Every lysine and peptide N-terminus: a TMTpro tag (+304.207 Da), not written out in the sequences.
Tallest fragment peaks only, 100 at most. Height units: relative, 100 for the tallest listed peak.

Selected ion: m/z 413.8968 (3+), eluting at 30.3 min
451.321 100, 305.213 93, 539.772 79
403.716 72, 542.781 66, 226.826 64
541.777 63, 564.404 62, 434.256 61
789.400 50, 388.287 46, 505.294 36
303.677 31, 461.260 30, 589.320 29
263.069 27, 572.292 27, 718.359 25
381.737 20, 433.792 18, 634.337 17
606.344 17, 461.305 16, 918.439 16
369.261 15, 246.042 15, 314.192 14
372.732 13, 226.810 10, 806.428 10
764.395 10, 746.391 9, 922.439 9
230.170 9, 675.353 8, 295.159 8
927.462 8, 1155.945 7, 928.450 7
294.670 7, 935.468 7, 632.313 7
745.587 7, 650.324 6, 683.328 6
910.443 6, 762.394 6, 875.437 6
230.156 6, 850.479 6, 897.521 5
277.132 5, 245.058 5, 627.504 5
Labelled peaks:
- 606.344: y4
- 303.677: y4++
- 806.428: y6 +AE
- 403.716: y6++
- 434.256: b1 +E
- 505.294: b2 +A
- 634.337: b3 +E
- 762.394: b4 +Q
- 314.192: y2-NH3
- 461.260: y3-NH3
- 589.320: y4-NH3
- 718.359: y5-NH3
- 789.400: y6-NH3
- 305.213: cleaved tag
Best match: EAEQFRR 90%
Modified residues: only the fixed ones
Theoretical neutral mass: 1238.6692 Da
Mass error: -0.5 ppm
Matched intensity: 37%
Bond coverage: 4 of 6
Source protein: Hyperpolarization-activated, cyclic nucleotide-gated K (Bd2713, Q6MJQ6)
Position in protein: 121-127
Taxon: Bdellovibrio bacteriovorus

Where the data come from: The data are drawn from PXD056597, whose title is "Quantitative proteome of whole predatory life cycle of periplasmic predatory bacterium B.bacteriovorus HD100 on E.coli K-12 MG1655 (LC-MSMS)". Material from Bdellovibrio bacteriovorus HD100 was analysed. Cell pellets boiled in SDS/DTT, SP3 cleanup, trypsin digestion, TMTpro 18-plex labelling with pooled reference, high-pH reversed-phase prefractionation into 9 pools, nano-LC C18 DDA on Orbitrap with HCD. Experimental condition: strain: HD100 and K-12 MG1655; material: cell pellet; genotype: wild type; medium: Ca/HEPES buffer. Enzyme used for proteolysis: trypsin. Acquisition was done on Orbitrap Fusion Lumos.